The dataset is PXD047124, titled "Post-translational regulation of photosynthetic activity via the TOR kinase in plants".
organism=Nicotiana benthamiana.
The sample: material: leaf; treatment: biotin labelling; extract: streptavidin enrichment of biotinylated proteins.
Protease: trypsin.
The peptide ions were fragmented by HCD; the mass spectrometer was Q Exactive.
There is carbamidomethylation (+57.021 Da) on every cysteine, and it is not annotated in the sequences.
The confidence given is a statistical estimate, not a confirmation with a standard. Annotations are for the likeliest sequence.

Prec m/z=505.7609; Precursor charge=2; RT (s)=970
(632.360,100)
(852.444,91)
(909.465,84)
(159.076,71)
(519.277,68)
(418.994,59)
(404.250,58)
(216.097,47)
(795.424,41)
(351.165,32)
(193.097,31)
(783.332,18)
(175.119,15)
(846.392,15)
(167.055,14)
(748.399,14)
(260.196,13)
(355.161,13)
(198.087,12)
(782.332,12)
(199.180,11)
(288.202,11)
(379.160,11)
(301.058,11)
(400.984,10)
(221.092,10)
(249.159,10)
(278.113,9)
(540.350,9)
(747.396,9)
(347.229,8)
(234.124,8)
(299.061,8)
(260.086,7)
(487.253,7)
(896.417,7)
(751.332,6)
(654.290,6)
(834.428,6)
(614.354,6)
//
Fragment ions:
m/z 632.360: y6
m/z 852.444: y8
m/z 909.465: y9
m/z 159.076: b2
m/z 519.277: y5
m/z 404.250: y4
m/z 216.097: b3
m/z 795.424: y7
m/z 351.165: a4
m/z 193.097: int. GY-CO
m/z 846.392: b9-H2O
m/z 260.196: y2
m/z 198.087: b3-H2O
m/z 379.160: b4
m/z 221.092: int. GY
m/z 278.113: int. GGY
m/z 347.229: y3
m/z 260.086: int. DGS
m/z 834.428: y8-H2O
m/z 614.354: y6-H2O
Peptide call: TGGYIDGSIK - almost certain, 99%
Matched intensity: 74%
Precursor neutral mass: 1009.507 Da